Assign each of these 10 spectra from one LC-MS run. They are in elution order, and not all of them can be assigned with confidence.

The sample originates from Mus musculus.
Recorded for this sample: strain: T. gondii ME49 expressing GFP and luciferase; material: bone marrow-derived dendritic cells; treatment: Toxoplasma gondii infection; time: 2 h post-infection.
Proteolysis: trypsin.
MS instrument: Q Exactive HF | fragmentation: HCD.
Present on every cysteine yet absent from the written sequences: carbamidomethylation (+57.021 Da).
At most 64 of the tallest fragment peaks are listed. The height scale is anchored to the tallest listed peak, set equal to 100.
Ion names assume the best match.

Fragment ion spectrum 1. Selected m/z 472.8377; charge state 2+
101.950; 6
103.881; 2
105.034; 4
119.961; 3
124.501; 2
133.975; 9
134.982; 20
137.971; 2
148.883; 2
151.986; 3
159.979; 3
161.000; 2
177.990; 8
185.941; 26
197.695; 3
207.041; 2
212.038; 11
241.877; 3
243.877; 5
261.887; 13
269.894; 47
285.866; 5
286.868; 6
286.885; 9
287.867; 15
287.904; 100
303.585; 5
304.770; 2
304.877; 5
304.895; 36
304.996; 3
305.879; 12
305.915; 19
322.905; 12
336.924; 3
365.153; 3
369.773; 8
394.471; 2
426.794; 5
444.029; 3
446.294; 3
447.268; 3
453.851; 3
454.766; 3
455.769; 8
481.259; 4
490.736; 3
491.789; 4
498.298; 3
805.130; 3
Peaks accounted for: nothing assigned
Likeliest peptide: unidentified
Observed mass: 943.661 Da

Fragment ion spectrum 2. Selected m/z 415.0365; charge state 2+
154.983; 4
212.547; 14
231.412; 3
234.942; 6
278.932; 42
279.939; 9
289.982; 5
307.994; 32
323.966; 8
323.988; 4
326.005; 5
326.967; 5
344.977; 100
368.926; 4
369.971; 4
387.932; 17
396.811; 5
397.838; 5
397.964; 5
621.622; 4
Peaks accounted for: nothing assigned
Likeliest peptide: no peptide assigned
Observed mass: 828.058 Da

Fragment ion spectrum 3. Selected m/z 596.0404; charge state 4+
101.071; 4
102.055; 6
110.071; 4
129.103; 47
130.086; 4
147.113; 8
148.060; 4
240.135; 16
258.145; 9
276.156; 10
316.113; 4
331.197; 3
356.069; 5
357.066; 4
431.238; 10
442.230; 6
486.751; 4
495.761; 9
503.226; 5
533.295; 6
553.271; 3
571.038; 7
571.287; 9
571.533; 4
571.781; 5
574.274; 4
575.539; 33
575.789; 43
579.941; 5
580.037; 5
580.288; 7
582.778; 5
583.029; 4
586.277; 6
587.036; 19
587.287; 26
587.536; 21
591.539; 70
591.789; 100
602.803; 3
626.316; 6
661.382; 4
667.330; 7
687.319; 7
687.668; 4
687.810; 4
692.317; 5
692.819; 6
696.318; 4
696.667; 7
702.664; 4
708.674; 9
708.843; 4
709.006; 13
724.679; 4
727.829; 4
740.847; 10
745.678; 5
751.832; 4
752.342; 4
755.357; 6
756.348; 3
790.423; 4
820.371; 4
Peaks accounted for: nothing assigned
Likeliest peptide: unassigned
Observed mass: 2380.132 Da

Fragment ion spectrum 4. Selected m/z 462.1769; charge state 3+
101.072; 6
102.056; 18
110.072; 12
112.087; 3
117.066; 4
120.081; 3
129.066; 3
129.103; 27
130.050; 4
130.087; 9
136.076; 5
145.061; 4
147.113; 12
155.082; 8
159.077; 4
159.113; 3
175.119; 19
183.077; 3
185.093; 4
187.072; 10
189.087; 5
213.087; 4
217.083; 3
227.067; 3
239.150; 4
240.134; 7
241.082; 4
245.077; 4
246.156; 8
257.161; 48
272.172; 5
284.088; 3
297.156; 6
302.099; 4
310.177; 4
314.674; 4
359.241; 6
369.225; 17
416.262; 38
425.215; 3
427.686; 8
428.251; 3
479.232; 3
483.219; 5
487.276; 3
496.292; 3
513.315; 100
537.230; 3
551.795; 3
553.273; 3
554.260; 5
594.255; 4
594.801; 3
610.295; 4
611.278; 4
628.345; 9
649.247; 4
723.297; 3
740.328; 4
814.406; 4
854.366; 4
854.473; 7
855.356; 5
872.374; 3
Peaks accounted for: nothing assigned
Likeliest peptide: not identified
Observed mass: 1383.509 Da

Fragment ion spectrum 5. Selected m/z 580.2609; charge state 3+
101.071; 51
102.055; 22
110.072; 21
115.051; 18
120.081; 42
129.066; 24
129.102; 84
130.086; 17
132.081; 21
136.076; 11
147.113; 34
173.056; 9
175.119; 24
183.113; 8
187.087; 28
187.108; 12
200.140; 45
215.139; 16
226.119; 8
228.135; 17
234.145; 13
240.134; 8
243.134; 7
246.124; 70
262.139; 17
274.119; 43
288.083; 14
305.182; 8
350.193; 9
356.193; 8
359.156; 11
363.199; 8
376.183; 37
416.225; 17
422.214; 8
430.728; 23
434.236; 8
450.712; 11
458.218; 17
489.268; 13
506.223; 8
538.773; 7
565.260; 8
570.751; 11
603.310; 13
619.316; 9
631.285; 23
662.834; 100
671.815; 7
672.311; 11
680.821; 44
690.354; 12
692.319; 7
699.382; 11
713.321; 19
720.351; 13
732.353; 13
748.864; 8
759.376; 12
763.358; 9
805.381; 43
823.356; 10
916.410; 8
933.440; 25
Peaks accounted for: nothing assigned
Likeliest peptide: no reliable match
Observed mass: 1737.761 Da

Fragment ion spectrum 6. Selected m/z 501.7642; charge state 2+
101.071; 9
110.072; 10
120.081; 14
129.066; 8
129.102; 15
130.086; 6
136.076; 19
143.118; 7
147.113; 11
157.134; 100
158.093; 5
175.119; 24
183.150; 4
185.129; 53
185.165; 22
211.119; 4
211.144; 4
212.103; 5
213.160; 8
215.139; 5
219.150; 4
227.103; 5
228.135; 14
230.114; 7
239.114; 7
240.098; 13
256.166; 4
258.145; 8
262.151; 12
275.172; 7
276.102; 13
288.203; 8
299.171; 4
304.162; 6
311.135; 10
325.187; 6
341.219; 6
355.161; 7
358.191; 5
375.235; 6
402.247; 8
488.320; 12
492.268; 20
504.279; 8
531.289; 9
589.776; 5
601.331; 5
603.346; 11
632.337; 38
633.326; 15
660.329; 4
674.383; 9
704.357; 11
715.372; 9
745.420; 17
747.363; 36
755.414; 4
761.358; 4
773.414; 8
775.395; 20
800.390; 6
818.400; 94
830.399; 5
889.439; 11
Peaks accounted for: a2+ (157.134) | y1-NH3+ (158.093) | y1+ (175.119) | b2+ (185.129) | int. NL (228.135) | b3+ (256.166) | y2+ (288.203) | y3+ (402.247) | y4+ (531.289) | y5+ (632.337) | y6+ (747.363) | y7-H2O+ (800.390) | y7+ (818.400)
Likeliest peptide: ALADTENLR [very strong]
Mods: none | Share of listed intensity explained: 47% | Observed mass: 1001.514 Da

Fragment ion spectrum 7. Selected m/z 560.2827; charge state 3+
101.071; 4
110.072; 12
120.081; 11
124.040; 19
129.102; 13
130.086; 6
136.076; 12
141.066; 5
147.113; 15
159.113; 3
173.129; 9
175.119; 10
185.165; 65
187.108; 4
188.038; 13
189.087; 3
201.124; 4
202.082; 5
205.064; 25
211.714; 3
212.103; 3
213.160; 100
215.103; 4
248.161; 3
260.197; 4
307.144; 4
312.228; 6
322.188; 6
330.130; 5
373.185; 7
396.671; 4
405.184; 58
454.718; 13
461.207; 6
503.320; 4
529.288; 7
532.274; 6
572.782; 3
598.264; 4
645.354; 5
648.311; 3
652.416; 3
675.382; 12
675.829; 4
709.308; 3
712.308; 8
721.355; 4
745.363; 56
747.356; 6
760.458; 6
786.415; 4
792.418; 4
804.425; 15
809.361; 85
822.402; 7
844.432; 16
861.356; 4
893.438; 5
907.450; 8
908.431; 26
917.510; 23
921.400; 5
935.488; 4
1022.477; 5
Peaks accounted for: nothing assigned
Likeliest peptide: unknown
Observed mass: 1677.826 Da

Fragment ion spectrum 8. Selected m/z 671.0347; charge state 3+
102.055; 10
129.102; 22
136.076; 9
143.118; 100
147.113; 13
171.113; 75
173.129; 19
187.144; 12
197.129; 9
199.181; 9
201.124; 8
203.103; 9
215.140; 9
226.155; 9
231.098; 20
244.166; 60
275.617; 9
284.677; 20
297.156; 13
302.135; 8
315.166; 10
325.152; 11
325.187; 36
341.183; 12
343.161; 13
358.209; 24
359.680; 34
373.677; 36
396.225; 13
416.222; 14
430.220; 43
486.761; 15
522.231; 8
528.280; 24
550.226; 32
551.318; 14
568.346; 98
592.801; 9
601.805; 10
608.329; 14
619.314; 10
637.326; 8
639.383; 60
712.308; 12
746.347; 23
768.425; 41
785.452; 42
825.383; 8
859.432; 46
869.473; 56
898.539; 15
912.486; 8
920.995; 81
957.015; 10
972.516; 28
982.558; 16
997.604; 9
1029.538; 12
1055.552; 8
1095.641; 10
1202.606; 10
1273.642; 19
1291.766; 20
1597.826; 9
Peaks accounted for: nothing assigned
Likeliest peptide: unassigned
Observed mass: 2010.082 Da

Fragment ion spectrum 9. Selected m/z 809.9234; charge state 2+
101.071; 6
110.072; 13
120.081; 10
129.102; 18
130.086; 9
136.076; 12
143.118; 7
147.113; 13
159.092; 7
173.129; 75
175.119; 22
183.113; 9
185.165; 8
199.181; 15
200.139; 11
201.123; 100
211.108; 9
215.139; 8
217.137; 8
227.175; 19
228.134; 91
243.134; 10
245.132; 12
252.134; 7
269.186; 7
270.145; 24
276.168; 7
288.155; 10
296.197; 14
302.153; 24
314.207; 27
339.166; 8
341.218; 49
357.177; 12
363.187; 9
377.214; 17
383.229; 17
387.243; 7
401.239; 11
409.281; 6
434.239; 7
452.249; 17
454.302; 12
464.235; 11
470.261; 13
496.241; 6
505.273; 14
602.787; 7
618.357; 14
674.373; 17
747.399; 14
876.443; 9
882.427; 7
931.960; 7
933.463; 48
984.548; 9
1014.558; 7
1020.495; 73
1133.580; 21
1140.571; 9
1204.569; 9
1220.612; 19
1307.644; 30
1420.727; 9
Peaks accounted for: nothing assigned
Likeliest peptide: no confident match
Observed mass: 1617.832 Da
Some peaks fit a peptide that may have been co-isolated: LNIIIVSEGAIDM[+15.9949]QNKPITSEK [z=3] - y1+ (147.113) | b2+ (228.134) | b3+ (341.218) | y3+ (363.187) | b4+ (454.302) | y4+ (464.235) | y6+ (674.373)

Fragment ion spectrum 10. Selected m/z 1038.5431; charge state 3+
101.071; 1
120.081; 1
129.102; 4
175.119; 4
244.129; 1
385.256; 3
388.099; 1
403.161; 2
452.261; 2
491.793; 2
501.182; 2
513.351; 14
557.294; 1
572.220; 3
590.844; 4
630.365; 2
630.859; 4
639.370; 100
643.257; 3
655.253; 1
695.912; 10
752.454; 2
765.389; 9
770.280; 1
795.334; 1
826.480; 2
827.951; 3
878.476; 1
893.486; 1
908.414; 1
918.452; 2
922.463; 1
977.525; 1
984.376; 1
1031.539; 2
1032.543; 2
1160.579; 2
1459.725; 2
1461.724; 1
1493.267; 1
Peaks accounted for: nothing assigned
Likeliest peptide: no confident match
Observed mass: 3112.607 Da